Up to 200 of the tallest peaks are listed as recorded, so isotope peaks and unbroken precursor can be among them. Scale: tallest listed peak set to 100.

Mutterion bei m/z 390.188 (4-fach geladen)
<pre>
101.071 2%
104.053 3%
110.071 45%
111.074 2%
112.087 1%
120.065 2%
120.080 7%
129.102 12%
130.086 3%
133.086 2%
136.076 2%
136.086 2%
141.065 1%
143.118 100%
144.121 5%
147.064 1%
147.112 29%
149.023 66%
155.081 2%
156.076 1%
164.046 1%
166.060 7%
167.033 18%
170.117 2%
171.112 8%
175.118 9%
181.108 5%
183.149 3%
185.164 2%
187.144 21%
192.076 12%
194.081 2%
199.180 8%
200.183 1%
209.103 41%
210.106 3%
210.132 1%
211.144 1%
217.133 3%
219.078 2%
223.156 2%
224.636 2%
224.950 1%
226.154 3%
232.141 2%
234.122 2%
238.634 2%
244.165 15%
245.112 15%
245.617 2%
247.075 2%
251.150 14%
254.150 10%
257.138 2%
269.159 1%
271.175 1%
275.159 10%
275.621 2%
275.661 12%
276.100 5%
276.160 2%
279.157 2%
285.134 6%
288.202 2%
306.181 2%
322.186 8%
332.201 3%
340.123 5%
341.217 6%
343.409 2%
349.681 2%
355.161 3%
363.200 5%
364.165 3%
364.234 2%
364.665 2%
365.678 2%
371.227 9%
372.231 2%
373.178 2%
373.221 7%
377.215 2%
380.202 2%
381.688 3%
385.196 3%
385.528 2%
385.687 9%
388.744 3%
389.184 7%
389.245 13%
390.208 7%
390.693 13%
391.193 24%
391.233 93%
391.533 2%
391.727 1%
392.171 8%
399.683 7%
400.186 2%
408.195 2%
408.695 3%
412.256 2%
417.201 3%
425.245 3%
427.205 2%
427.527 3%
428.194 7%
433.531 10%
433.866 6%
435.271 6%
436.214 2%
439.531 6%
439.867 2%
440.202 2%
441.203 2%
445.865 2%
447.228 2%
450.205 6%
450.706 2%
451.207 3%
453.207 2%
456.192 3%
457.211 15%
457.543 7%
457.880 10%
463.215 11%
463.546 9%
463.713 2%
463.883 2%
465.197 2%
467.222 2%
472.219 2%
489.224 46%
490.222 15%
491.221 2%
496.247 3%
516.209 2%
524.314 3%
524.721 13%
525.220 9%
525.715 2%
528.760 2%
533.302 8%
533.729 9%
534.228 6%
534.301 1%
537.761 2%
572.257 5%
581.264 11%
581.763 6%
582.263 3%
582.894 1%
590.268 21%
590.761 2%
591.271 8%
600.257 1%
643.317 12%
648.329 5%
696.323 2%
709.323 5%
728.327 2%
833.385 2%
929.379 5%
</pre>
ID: GIAHLHSDHTPC[+57.0215]GR
Probability correct: 99%
Molecular formula: C64H100N24O20S | Matched intensity: 35% | Bonds covered: 10 of 13 | Protein: TGF-beta receptor type-2 (TGFBR2, P37173) | Location: 357-370 | Observed mass: 1556.723 Da | Residues whose order the peaks leave open: G1-I2, H4-L5, S7-D8
Fragment assignments:
- 110.071: immonium H
- 111.074: immonium H+i
- 112.087: immonium R-NH3
- 143.118: a2
- 144.121: a2+i
- 171.112: b2
- 175.118: y1
- 232.141: y2
- 245.112: y4^2
- 322.186: internal-IAH
- 340.123: internal-HSD
- 355.161: y6-H2O^2
- 364.165: y6^2
- 364.665: y6^2+i
- 385.687: precursor-H2O^4
- 392.171: y3
- 435.271: internal-IAHL
- 439.531: y11^3
- 439.867: y11^3+i
- 440.202: y11^3+2i
- 453.207: internal-LHSD
- 456.192: y8-H2O^2
- 463.215: y12^3
- 463.546: y12^3+i
- 463.883: y12^3+2i
- 465.197: y8^2
- 489.224: y4
- 524.721: y9-H2O^2
- 525.220: y9-H2O^2+i
- 533.729: y9^2
- 534.228: y9^2+i
- 572.257: y5-H2O
- 581.264: y10-H2O^2
- 581.763: y10-H2O^2+i
- 582.263: y10-H2O^2+2i
- 590.268: y5
- 591.271: y5+i
- 709.323: y6-H2O
- 929.379: y8

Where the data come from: The sample analysed here came from Homo sapiens. Experimental condition: extract: multidrug inhibitor bead kinase enrichment; method: 2 m monolithic silica-C18 column, Q Exactive. The peptides result from digestion with trypsin. The method of fragmentation was HCD.